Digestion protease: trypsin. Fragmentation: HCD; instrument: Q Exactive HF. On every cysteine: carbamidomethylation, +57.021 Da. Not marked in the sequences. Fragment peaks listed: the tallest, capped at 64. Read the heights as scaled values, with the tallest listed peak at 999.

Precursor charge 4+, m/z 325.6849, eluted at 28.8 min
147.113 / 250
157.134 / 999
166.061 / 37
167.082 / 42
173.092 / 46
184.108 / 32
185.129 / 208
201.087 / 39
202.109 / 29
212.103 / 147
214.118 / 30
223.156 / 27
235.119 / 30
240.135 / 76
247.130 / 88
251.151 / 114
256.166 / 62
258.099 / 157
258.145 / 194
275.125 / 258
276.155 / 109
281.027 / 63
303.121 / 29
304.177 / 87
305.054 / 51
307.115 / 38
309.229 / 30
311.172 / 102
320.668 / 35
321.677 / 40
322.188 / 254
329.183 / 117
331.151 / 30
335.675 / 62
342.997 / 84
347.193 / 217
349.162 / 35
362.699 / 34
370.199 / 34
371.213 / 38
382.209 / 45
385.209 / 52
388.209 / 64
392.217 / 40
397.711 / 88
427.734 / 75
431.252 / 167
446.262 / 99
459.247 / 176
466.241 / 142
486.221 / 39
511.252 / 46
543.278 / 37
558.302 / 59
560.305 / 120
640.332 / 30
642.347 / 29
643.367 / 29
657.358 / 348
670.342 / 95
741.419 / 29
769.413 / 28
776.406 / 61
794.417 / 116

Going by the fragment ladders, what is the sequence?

The precursor has m/z 325.6849 and charge 4+, which gives a neutral mass of 1298.710 Da.

Start at 19.018 (water plus a proton) and follow the y series from the C-terminus:
y1 147.113: +128.095 = K
y2 276.155: +129.042 = E
y3 347.193: +71.038 = A
y4 446.262: +99.069 = V
y5 560.305: +114.043 = N
y6 657.358: +97.053 = P
y7 794.417: +137.059 = H
The gap from the last y ion to the whole peptide (MH+) is 505.30, which corresponds to a stretch that the mass alone does not identify

We read the b series from the N-terminus, starting from a proton (1.007):
b2 185.129: +184.122 = maybe A + L/I; order not shown
b3 256.166: +71.037 = A
b? 643.367: +387.201 = a stretch that the mass alone does not identify

b 256.166 plus y 794.417 differs from the neutral mass plus two protons by 250.14 = maybe H + L/I; order not shown

From these steps alone: (184.122 Da)A(250.14 Da)HPNVAEK.

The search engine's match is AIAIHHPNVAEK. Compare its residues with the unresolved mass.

The gap of 184.122 is AI, calculated 184.121.
The gap of 250.14 is IH, calculated 250.143.
Whole peptide: calculated 1298.710 Da, measured 1298.710.

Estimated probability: 99%
Identified fragments: 147.11 y_1; 157.13 a_2; 173.09 int AE-CO; 184.11 int PN-CO; 185.13 b_2; 201.09 int AE; 212.10 int PN; 214.12 int NV; 223.16 int IH-CO; 235.12 int HP; 247.13 int HH-CO; 251.15 int IH; 256.17 b_3; 258.15 y_2-H2O; 275.13 int HH; 276.16 y_2; 311.17 int PNV; 320.67 y_6-NH3++; 322.19 b_6++; 329.18 y_6++; 347.19 y_3; 349.16 int HPN; 382.21 int PNVA; 385.21 b_11+++; 388.21 int IHH; 397.71 y_7++; 427.73 b_8++; 446.26 y_4; 459.25 int AIHH; 466.24 y_8++; 486.22 int HHPN; 511.25 int PNVAE; 543.28 y_5-NH3; 558.30 y_10++; 560.31 y_5; 640.33 y_6-NH3; 643.37 b_6; 657.36 y_6; 776.41 y_7-H2O; 794.42 y_7